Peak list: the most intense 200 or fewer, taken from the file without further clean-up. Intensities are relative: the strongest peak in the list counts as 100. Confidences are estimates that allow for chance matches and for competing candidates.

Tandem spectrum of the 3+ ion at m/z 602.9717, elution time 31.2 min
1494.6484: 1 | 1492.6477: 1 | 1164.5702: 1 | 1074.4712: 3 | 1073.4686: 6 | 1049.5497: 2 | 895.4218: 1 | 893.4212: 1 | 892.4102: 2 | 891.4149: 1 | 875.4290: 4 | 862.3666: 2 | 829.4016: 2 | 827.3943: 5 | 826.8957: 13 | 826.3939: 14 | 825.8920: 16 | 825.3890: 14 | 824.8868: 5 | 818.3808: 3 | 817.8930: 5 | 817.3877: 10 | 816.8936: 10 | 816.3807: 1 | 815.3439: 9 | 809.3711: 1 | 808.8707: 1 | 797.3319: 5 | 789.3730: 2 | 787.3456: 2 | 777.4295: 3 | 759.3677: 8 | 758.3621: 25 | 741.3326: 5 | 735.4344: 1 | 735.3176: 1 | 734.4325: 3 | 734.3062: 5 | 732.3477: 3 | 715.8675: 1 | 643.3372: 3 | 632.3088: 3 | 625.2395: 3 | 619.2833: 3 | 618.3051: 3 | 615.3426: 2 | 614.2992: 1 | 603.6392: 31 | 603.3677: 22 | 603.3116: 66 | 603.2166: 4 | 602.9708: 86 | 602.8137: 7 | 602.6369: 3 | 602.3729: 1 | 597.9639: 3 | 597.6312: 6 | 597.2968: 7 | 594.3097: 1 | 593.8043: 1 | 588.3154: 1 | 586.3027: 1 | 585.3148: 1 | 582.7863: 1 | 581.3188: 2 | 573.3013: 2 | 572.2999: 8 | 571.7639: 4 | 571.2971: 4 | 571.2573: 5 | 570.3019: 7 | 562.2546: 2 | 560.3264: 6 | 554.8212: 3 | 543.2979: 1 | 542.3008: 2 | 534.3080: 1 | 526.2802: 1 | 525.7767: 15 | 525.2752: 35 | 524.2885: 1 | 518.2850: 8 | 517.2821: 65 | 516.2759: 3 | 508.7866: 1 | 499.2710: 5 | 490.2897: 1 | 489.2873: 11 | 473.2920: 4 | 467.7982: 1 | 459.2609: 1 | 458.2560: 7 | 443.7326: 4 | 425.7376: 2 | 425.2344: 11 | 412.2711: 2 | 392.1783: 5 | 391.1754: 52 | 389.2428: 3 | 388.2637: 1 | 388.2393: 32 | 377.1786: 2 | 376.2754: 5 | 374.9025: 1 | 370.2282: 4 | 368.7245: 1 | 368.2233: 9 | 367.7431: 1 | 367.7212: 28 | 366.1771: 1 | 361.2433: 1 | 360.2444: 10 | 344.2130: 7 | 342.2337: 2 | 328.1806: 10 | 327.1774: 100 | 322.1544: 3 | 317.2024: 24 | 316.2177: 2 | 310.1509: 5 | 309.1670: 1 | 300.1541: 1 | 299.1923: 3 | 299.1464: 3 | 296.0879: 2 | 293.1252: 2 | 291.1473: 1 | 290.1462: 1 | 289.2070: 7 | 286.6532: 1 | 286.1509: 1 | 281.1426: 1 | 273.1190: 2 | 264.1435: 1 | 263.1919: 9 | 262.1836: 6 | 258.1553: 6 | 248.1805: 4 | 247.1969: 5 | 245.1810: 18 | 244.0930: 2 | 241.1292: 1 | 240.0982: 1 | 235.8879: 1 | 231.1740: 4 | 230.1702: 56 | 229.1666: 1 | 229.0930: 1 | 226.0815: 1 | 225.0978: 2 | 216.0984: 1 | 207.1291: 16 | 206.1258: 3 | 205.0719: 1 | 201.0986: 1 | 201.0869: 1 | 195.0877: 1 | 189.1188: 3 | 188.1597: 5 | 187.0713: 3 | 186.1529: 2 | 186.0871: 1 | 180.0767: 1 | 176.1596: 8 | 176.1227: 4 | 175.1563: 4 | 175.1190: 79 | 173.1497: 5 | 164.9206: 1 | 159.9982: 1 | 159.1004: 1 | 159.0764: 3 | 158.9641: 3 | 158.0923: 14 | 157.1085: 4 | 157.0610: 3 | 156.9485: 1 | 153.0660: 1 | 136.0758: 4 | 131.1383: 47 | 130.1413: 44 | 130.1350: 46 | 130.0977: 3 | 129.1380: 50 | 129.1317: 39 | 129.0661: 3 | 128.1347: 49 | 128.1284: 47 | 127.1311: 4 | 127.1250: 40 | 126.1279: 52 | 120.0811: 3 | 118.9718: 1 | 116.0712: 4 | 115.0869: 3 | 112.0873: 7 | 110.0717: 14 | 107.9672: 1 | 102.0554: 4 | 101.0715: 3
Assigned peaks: 175.1190: y1+ +R, 290.1462: y2+ +D, 377.1786: y3+ +S, 734.4325: y4+ +K[TMT6plex], 367.7212: y4++, 425.2344: y5++ +D, 1049.5497: y7+ +AE, 525.2752: y7++, 1164.5702: y8+ +D, 582.7863: y8++, 618.3051: y9++ +A, 732.3477: y11++ +NN, 344.2130: b1+ +[TMT6plex]-N, 458.2560: b2+ +N, 572.2999: b3+ +N, 643.3372: b4+ +A, 758.3621: b5+ +D, 829.4016: b6+ +A, 1073.4686: b8+ +ED, 715.8675: b9++ +K[TMT6plex], 816.8936: b11++ +SD, 157.1085: y1-H2O+, 158.0923: y1-NH3+, 273.1190: y2-NH3+, 516.2759: y7-H2O++, 741.3326: b5-NH3+, 316.2177: a1+, 615.3426: a4+, 597.2968: parent-NH3+++, 602.9708: parent+++, 560.3264: int DK[TMT6plex]S, 102.0554: Imm-E, 112.0873: Imm-R-NH3, 230.1702: tag ion, 126.1279: tag reporter, 127.1250: tag reporter, 127.1311: tag reporter, 128.1284: tag reporter, 128.1347: tag reporter, 129.1317: tag reporter, 129.1380: tag reporter, 130.1350: tag reporter, 130.1413: tag reporter, 131.1383: tag reporter, 176.1227: y1+ isotope, 231.1740: tag ion isotope, 368.2233: y4++ isotope, 368.7245: y4++ 2nd isotope, 425.7376: y5++ isotope, 459.2609: b2+ isotope, 525.7767: y7++ isotope, 526.2802: y7++ 2nd isotope, 573.3013: b3+ isotope, 597.6312: parent-NH3+++ isotope, 597.9639: parent-NH3+++ 2nd isotope, 735.4344: y4+ isotope, 759.3677: b5+ isotope, 817.3877: b11++ isotope, 817.8930: b11++ 2nd isotope, 1074.4712: b8+ isotope
Best hit: [TMT6plex]-NNNADAEDK[TMT6plex]SDR (confident, 99%)
Formula: C66[13C]8H121N21[15N]2O29 | Monoisotopic mass: 1805.8910 Da | Error: +1.3 ppm | Bonds covered: 11 of 11 | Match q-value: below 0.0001 | Protein match: Polyglutamine-binding protein 1 (Pqbp1, Q91VJ5) | Residues: 94-105 | Protein's organism: Mus musculus | Neutral mass: 1805.893 Da | Order not fixed by the main ion series: none

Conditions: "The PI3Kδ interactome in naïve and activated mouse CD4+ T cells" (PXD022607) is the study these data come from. The sample is from Mus musculus. Conditions of this sample: material: CD4+ T cell blasts; extract: streptavidin affinity purification; mixed: p110δ-AviTag vs control pull-down, unstimulated vs TCR-stimulated. Protease for the digest: trypsin. For these measurements the instrument was Q Exactive Plus and fragmentation was done by HCD.